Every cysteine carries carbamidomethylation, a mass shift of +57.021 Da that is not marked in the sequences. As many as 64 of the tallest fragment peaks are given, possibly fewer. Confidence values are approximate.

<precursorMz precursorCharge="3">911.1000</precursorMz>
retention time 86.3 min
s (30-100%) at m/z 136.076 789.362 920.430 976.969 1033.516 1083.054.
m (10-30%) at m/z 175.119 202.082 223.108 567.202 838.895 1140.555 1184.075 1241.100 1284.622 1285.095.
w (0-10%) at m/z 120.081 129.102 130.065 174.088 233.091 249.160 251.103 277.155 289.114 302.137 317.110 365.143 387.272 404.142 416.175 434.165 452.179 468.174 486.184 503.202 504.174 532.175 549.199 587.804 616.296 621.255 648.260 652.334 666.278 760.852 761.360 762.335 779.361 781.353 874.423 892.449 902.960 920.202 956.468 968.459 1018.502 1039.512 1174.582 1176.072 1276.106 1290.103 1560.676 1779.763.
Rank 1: YSNSDVIIYVGCGERGNEMAEVLR
How sure: near certain, 99%
Could also be: none
Calculated monoisotopic mass: 2730.2742 Da
Intensity explained: 88%
Cleavages seen: 16 of 23
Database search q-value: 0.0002
Observed mass: 2730.278 Da
Residues whose order the peaks leave open: C12-G13, G16-E21, V22-L23
Assigned peaks:
| m/z | ion |
|---|---|
| 175.119 | y1 |
| 387.272 | y3 |
| 1018.502 | y9 |
| 1174.582 | y10 |
| 587.804 | y10(2+) |
| 652.334 | y11(2+) |
| 760.852 | y13(2+) |
| 789.362 | y14(2+) |
| 838.895 | y15(2+) |
| 920.430 | y16(2+) |
| 976.969 | y17(2+) |
| 1033.516 | y18(2+) |
| 1083.054 | y19(2+) |
| 1140.555 | y20(2+) |
| 1184.075 | y21(2+) |
| 1241.100 | y22(2+) |
| 1284.622 | y23(2+) |
| 251.103 | b2 |
| 365.143 | b3 |
| 452.179 | b4 |
| 567.202 | b5 |
| 666.278 | b6 |
| 779.361 | b7 |
| 892.449 | b8 |
| 1560.676 | y14-NH3 |
| 968.459 | y17-NH3(2+) |
| 1276.106 | y23-NH3(2+) |
| 233.091 | b2-H2O |
| 434.165 | b4-H2O |
| 549.199 | b5-H2O |
| 648.260 | b6-H2O |
| 761.360 | b7-H2O |
| 762.335 | b7-NH3 |
| 874.423 | b8-H2O |
| 223.108 | a2 |
| 174.088 | int. SN-CO |
| 202.082 | int. SN |
| 249.160 | int. IY-CO |
| 277.155 | int. IY |
| 289.114 | int. SNS |
| 302.137 | int. SDV |
| 317.110 | int. NSD |
| 404.142 | int. SNSD |
| 503.202 | int. CGER |
| 136.076 | Y immonium |

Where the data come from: The protease here was trypsin. Mass spectrometer used: Q Exactive HF.